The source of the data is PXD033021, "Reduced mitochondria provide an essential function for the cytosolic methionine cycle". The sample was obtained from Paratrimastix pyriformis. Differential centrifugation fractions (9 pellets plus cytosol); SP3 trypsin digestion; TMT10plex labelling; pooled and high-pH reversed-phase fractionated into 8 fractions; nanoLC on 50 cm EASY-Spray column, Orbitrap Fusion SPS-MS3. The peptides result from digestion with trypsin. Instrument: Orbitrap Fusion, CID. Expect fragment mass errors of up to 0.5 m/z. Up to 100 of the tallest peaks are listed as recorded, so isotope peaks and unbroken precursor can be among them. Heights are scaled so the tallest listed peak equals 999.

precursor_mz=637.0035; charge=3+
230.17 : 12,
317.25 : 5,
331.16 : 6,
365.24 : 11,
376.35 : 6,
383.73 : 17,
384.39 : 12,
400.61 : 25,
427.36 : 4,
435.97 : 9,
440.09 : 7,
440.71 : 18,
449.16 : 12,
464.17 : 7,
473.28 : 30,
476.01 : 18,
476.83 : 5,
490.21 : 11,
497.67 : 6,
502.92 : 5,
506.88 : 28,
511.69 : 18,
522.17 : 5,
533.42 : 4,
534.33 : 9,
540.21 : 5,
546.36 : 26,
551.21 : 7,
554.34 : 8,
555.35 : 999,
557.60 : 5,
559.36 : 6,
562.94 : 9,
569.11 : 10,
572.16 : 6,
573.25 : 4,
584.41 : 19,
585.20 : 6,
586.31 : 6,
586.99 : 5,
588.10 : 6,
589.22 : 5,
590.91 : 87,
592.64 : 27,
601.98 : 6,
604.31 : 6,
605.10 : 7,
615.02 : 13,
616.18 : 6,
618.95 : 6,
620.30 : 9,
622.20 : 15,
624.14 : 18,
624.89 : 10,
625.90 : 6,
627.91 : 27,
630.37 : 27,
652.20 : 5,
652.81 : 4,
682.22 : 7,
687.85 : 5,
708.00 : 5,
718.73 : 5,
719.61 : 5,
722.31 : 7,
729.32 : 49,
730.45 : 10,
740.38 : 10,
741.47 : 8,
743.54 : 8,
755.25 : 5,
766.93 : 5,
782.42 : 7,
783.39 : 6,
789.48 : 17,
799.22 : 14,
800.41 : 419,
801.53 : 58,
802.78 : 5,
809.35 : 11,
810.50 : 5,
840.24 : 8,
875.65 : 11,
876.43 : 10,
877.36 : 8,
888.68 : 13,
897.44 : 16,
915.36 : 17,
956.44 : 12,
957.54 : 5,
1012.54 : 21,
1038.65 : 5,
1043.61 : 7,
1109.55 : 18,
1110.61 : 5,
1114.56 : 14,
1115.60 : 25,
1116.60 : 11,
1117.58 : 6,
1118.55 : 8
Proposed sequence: (+229.16)-AEEAVAPPPDDDPK(+229.16)
Estimated confidence: 90%
Theoretical neutral mass: 1907.9882 Da; Error: +0.2 ppm; Bonds covered: 5 of 13; From protein: TPR-like protein (PAPYR_1346, A0ABQ8USR8)
Fragment assignments: 473.28 y2 | 506.88 y7^2 | 555.35 y8^2 | 590.91 y9^2 | 630.37 b4 | 729.32 b5 | 730.45 b5 13C | 800.41 b6 | 801.53 b6 13C | 1012.54 y7